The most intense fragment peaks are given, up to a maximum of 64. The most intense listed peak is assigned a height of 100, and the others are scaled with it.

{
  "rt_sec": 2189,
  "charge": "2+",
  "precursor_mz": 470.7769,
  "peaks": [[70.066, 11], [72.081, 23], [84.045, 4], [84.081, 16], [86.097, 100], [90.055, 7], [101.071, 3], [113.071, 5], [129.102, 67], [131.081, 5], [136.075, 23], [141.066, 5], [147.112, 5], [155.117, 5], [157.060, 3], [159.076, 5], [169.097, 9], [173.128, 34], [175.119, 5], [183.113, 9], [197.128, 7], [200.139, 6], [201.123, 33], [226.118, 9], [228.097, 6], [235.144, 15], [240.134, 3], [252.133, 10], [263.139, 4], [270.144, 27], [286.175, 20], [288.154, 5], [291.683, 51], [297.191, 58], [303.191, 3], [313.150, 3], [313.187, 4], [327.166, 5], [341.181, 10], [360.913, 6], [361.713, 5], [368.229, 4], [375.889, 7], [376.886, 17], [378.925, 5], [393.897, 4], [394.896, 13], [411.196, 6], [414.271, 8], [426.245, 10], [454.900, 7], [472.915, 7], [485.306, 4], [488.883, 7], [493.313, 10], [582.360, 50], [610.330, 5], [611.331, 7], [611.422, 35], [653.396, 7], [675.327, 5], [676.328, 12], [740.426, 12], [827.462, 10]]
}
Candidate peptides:
1) LSSAPAKPVA	0.99
Elemental formula: C42H73N11O13
Calculated mass: 939.5389 Da
Error: +0.3 ppm
Matched intensity: 63%
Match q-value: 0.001
Peptide ends: one end was not made by the enzyme
Stretches of unproven order: P8-V9
Explained peaks: 70.066 immonium P, 72.081 immonium V, 84.081 immonium K-17, 86.097 immonium L/I, 90.055 y1, 131.081 int(SA-28), 141.066 int(SA-18), 159.076 int(SA), 169.097 int(AP), 173.128 a2, 183.113 b2-18, 197.128 int(PV), 200.139 int(AK), 201.123 b2, 240.134 int(APA), 270.144 b3-18, 286.175 y3, 288.154 b3, 291.683 y6^2, 297.191 int(PAK), 327.166 int(SAPA), 341.181 b4-18, 361.713 y8-18^2, 368.229 int(APAK), 414.271 y4, 485.306 y5, 493.313 int(PAKPV), 582.360 y6, 653.396 y7, 740.426 y8, 827.462 y9

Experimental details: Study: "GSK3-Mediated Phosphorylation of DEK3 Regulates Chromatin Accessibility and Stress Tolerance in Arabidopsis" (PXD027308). Sample species: Arabidopsis thaliana. Experimental condition: material: seedling nuclei; time: 10 days old; genotype: DEK3-GFP wild type; treatment: GFP immunoprecipitation; extract: anti-GFP pull-down of cross-linked nuclear extract. For digestion, trypsin was used. The fragmentation method was HCD, and the measurements were made on Q Exactive.